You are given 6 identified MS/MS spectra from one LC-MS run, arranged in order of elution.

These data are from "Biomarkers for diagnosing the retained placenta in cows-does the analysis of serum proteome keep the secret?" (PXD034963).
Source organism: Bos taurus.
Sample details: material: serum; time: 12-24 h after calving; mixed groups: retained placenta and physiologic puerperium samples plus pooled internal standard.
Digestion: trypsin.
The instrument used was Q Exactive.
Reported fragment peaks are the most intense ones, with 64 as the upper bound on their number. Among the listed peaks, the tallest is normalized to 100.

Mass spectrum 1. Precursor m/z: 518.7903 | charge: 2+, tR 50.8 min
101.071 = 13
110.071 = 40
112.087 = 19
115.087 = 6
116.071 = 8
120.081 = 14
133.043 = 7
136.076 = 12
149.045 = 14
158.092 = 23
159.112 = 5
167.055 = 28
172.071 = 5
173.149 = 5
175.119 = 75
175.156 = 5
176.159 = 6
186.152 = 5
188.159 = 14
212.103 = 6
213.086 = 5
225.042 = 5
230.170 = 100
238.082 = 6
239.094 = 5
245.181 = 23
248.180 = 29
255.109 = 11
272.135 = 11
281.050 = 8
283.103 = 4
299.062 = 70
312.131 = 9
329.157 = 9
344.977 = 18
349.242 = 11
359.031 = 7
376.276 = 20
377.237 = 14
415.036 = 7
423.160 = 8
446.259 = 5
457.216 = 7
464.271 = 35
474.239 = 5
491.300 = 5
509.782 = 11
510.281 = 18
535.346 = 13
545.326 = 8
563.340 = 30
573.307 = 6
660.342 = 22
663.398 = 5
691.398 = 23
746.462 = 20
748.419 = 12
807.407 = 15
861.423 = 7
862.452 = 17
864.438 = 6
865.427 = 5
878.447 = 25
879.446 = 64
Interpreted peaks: 175.119 -> y1; 474.239 -> y4; 573.307 -> y5; 660.342 -> y6; 377.237 -> b1; 464.271 -> b2; 563.340 -> b3; 691.398 -> b4; 748.419 -> b5; 862.452 -> b6; 158.092 -> y1-NH3; 272.135 -> y2-NH3; 329.157 -> y3-NH3; 457.216 -> y4-NH3; 446.259 -> b2-H2O; 545.326 -> b3-H2O; 349.242 -> a1; 535.346 -> a3; 663.398 -> a4; 509.782 -> prec-H2O 2+; 510.281 -> prec-NH3 2+; 101.071 -> Q immonium; 112.087 -> R-NH3 immonium; 120.081 -> F immonium; 230.170 -> cleaved tag
Rank 1: [TMT6plex]-FSVQGNR (prob. 0.99)
PTMs: a TMT 6/10/11-plex tag on the N-terminus
Share of listed intensity explained: 48%

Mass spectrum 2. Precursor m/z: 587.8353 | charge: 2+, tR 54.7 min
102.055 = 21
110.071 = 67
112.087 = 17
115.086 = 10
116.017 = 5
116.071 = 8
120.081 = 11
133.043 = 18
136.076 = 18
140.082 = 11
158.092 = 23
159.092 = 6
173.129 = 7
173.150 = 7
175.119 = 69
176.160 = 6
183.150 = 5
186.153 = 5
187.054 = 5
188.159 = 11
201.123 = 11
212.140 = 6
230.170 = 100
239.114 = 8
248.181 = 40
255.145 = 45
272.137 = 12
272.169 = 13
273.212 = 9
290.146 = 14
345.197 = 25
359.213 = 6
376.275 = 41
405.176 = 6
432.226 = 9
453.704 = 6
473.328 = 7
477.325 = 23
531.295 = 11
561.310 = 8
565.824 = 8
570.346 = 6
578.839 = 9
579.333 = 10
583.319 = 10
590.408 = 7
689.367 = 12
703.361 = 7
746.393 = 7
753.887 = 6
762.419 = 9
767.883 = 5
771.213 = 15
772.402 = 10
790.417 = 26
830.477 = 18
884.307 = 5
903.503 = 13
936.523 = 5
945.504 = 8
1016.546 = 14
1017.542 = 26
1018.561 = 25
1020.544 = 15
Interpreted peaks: 175.119 -> y1; 272.169 -> y2; 830.477 -> y8; 345.197 -> b1; 432.226 -> b2; 531.295 -> b3; 689.367 -> b5; 790.417 -> b6; 903.503 -> b7; 158.092 -> y1-NH3; 255.145 -> y2-NH3; 772.402 -> b6-H2O; 762.419 -> a6; 578.839 -> prec-H2O 2+; 579.333 -> prec-NH3 2+; 112.087 -> R-NH3 immonium; 230.170 -> cleaved tag
Rank 1: [TMT6plex]-DSVTGTLPR (prob. 0.99)
PTMs: a TMT 6/10/11-plex tag on the N-terminus
Share of listed intensity explained: 42%
Taxon: Bos taurus

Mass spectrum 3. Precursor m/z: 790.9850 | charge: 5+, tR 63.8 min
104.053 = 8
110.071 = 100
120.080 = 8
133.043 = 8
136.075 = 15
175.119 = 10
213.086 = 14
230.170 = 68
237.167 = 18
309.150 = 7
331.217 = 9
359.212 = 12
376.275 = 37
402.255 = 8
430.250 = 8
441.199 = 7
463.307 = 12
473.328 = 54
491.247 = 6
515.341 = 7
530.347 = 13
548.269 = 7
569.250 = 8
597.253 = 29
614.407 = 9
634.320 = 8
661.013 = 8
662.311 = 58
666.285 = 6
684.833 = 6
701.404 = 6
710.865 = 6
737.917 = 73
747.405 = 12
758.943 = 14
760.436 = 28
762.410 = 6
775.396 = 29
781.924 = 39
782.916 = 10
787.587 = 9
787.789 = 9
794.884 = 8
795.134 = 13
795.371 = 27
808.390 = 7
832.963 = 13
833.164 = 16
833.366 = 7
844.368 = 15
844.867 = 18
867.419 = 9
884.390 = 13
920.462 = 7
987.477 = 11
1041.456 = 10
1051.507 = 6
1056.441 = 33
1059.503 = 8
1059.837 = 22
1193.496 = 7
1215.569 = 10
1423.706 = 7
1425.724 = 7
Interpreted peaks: 175.119 -> y1; 569.250 -> y4; 884.390 -> y7; 1056.441 -> y9; 1193.496 -> y10; 597.253 -> y10 2+; 844.368 -> y14 2+; 1059.503 -> y26 3+; 331.217 -> b1; 491.247 -> b2; 548.269 -> b3; 662.311 -> b4; 775.396 -> b5; 987.477 -> b7; 661.013 -> b14 3+; 634.320 -> a4; 747.405 -> a5; 441.199 -> PDLD internal; 110.071 -> H immonium; 120.080 -> F immonium; 133.043 -> C(cam) immonium; 136.075 -> Y immonium; 230.170 -> cleaved tag; 844.867 -> y14 2+ iso1; 1059.837 -> y26 3+ iso1
Rank 1: [TMT6plex]-TC[Carbamidomethyl]GNIPDLDHGDVK[TMT6plex]PSVPPYHHGDSVEFSC[Carbamidomethyl]R (prob. 0.90)
PTMs: a TMT 6/10/11-plex tag on the N-terminus, carbamidomethylation on C2, a TMT 6/10/11-plex tag on K14 and carbamidomethylation on C30
Share of listed intensity explained: 48%
Taxon: Bos taurus

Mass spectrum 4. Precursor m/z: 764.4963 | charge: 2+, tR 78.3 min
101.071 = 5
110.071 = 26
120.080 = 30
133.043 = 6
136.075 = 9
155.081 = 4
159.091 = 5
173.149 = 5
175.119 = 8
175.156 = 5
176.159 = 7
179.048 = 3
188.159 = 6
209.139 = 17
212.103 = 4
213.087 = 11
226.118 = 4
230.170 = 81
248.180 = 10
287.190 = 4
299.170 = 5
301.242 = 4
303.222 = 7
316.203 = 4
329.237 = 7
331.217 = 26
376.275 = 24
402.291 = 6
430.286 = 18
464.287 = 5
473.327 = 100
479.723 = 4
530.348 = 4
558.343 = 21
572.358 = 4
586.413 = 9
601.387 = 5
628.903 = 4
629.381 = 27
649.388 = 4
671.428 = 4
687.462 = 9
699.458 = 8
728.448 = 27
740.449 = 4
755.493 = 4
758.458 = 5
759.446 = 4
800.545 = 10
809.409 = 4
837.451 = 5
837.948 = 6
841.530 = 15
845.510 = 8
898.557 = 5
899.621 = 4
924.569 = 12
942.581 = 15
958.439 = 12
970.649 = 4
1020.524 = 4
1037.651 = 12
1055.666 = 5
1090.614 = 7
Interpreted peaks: 376.275 -> y1; 473.327 -> y2; 586.413 -> y3; 687.462 -> y4; 800.545 -> y5; 970.649 -> y7; 331.217 -> b1; 430.286 -> b2; 558.343 -> b3; 629.381 -> b4; 728.448 -> b5; 841.530 -> b6; 942.581 -> b7; 1055.666 -> b8; 924.569 -> b7-H2O; 1037.651 -> b8-H2O; 303.222 -> a1; 402.291 -> a2; 530.348 -> a3; 601.387 -> a4; 755.493 -> prec-H2O 2+; 299.170 -> VQA internal; 101.071 -> Q immonium; 230.170 -> cleaved tag
Rank 1: [TMT6plex]-TVQAVLTIPK[TMT6plex] (prob. 0.99)
PTMs: a TMT 6/10/11-plex tag on the N-terminus and a TMT 6/10/11-plex tag on K10
Share of listed intensity explained: 62%
Taxon: Bos taurus

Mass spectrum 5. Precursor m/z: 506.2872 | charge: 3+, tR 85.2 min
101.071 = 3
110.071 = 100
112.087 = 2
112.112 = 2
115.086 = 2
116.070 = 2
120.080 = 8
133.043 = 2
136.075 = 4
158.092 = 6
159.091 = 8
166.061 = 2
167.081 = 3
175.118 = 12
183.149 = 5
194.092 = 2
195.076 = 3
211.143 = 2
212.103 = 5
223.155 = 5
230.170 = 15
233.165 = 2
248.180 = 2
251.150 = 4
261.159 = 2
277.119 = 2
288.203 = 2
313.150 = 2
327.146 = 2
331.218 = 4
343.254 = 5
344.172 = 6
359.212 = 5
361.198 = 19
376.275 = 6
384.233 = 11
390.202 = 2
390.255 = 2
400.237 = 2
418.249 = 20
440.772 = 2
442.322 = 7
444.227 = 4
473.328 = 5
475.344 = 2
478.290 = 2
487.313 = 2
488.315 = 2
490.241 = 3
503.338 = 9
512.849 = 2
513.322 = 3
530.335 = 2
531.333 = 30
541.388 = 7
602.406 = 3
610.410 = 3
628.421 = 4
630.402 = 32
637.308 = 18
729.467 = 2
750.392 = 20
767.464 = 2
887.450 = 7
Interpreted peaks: 175.118 -> y1; 361.198 -> y2; 490.241 -> y3; 637.308 -> y4; 750.392 -> y5; 887.450 -> y6; 444.227 -> y6 2+; 331.218 -> b1; 418.249 -> b2; 531.333 -> b3; 630.402 -> b4; 767.464 -> b5; 384.233 -> b5 2+; 440.772 -> b6 2+; 158.092 -> y1-NH3; 344.172 -> y2-NH3; 400.237 -> b2-H2O; 513.322 -> b3-H2O; 390.255 -> a2; 503.338 -> a3; 602.406 -> a4; 223.155 -> HL-CO internal; 233.165 -> LF-CO internal; 251.150 -> HL internal; 261.159 -> LF internal; 277.119 -> FE internal; 390.202 -> LFE internal; 110.071 -> H immonium; 112.087 -> R-NH3 immonium; 120.080 -> F immonium; 159.091 -> W immonium; 230.170 -> cleaved tag
Rank 1: [TMT6plex]-TSIVHLFEWR (prob. 0.99)
PTMs: a TMT 6/10/11-plex tag on the N-terminus
Share of listed intensity explained: 79%

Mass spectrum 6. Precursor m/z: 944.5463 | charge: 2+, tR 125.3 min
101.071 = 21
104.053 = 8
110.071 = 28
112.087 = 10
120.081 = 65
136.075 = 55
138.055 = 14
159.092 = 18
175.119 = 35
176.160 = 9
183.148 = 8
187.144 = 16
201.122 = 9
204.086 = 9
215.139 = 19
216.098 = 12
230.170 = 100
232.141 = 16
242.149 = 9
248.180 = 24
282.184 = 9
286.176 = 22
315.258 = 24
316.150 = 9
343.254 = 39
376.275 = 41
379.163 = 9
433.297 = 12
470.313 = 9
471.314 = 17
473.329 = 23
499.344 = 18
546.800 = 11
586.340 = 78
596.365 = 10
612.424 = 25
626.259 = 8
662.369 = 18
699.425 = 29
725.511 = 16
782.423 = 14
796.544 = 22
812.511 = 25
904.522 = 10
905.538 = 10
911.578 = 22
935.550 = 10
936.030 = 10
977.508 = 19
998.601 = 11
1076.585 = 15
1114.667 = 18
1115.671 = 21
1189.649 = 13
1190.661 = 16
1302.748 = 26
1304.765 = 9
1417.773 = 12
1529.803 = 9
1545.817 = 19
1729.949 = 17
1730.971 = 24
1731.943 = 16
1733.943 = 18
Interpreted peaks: 175.119 -> y1; 232.141 -> y2; 662.369 -> y6; 977.508 -> y9; 1076.585 -> y10; 1302.748 -> y12; 1417.773 -> y13; 343.254 -> b1; 471.314 -> b2; 586.340 -> b3; 699.425 -> b4; 812.511 -> b5; 911.578 -> b6; 998.601 -> b7; 315.258 -> a1; 936.030 -> prec-NH3 2+; 286.176 -> VSV internal; 316.150 -> SVE internal; 101.071 -> Q immonium; 104.053 -> M immonium; 112.087 -> R-NH3 immonium; 230.170 -> cleaved tag
Rank 1: [TMT6plex]-LQDILVSVESMVIGR (prob. 0.99)
PTMs: a TMT 6/10/11-plex tag on the N-terminus
Share of listed intensity explained: 44%
Taxon: Bos taurus